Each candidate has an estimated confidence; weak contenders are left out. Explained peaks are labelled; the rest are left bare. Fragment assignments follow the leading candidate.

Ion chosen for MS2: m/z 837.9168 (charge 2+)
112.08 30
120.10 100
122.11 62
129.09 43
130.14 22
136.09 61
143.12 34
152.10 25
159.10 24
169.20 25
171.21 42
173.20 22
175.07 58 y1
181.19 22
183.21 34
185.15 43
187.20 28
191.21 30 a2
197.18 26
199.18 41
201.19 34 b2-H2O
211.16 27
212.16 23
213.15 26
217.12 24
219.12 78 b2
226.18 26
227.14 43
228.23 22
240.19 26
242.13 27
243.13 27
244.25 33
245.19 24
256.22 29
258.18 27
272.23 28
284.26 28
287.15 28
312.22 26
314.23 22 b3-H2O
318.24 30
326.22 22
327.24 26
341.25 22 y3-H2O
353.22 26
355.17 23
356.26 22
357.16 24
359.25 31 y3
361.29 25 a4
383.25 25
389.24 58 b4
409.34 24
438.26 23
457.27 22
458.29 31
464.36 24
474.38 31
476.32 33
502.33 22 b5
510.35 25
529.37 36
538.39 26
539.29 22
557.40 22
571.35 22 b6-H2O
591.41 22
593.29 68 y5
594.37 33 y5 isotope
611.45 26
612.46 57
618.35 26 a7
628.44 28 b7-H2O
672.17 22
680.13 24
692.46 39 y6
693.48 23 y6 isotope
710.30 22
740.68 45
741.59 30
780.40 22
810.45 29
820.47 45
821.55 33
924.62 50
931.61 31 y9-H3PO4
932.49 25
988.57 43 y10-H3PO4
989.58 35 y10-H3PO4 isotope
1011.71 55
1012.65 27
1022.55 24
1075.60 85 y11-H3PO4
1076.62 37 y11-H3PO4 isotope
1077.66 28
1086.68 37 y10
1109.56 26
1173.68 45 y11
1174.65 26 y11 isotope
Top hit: FALGLSGGS[+79.9663]LVSM[+15.9949]LAR
Match probability: 98%
Alternatives: none
Precursor error: -1.3 ppm
Intensity explained: 29%
Organism: Homo sapiens

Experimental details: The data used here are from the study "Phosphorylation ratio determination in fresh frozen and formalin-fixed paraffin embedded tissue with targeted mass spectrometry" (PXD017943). Organism of origin: Homo sapiens. Instrument for these spectra: Orbitrap Fusion Lumos. Fragment tolerance: 0.5 m/z.